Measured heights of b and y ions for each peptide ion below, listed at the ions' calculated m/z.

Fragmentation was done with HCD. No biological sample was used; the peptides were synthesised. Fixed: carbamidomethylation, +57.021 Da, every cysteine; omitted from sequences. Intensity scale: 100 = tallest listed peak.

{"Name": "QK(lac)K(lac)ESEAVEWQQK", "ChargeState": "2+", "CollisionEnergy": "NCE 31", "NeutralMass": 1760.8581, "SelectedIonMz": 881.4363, "masses": [147.113,275.171,329.182,403.230,473.230,529.298,587.285,589.309,658.341,680.325,717.349,718.352,744.354,745.373,808.384,817.407,817.420,874.415,888.457,945.452,1017.500,1044.521,1104.532,1173.563,1233.575,1433.691], "heights": [26,60,100,32,5,24,2,87,9,1,6,75,1,4,1,43,43,2,39,14,23,3,72,2,58,57], "label": ["y1","y2","b2","y3","b7^2","b3","b9^2","y4","b4","b10^2","y11^2","y5","b11^2","b5","b12^2","y12^2","y6","b6","y7","b7","y8","b8","y9","b9","y10","y11"]}

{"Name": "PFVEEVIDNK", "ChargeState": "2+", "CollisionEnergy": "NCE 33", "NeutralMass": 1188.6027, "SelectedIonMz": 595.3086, "masses": [147.113,245.128,261.156,344.197,376.183,473.239,473.248,489.267,588.335,602.282,701.350,717.378,814.435,846.420,945.489,1092.557], "heights": [47,100,42,21,31,15,15,25,14,17,14,19,6,43,59,32], "label": ["y1","b2","y2","b3","y3","b4","y8^2","y4","y5","b5","b6","y6","b7","y7","y8","y9"]}

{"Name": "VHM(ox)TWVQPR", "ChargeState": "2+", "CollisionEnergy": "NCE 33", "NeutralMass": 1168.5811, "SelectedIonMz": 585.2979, "masses": [175.119,237.135,272.172,384.170,400.230,467.234,485.218,499.299,535.764,671.297,685.378,770.365,786.426,898.424,933.461,1070.520], "heights": [5,100,19,14,12,1,3,18,67,3,29,2,81,2,79,1], "label": ["y1","b2","y2","b3","y3","y7^2","b4","y4","y8^2","b5","y5","b6","y6","b7","y7","y8"]}

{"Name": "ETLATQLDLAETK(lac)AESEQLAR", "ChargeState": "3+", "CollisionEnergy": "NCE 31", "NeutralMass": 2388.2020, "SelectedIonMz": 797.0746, "masses": [175.119,231.098,246.156,344.182,352.190,359.240,416.712,487.299,516.266,552.288,602.812,616.341,644.325,667.333,702.852,703.373,757.409,779.404,832.416,872.436,873.449,887.441,903.453,937.479,985.520,1015.992,1056.557,1072.534,1103.569,1130.587,1185.600,1204.617,1404.697,1632.807], "heights": [100,11,45,14,23,11,1,24,13,8,1,16,13,4,1,51,9,69,48,10,7,1,88,1,15,1,7,6,21,7,3,20,7,3], "label": ["y1","b2","y2","b3","y6^2","y3","y7^2","y4","b5","y9^2","y10^2","y5","b6","y11^2","y12^2","y6","b7","b14^2","y7","b8","y15^2","b16^2","y8","y16^2","b9","b18^2","b10","b19^2","y9","y20^2","b11","y10","y12","y14"]}

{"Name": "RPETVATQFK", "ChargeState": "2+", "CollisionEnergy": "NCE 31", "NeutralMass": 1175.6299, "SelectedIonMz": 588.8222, "masses": [147.113,254.161,292.164,294.181,327.682,378.206,383.204,422.240,442.235,484.251,510.772,523.287,583.320,594.325,654.357,693.393,755.405,794.441,883.463,923.483,1020.536,1030.532], "heights": [38,5,1,24,1,11,2,1,39,2,1,4,8,3,14,2,15,4,100,1,6,13], "label": ["y1","b2","b5^2","y2","b6^2","b7^2","b3","y3","b8^2","b4","y9^2","y4","b5","y5","b6","y6","b7","y7","b8","y8","y9","b9"]}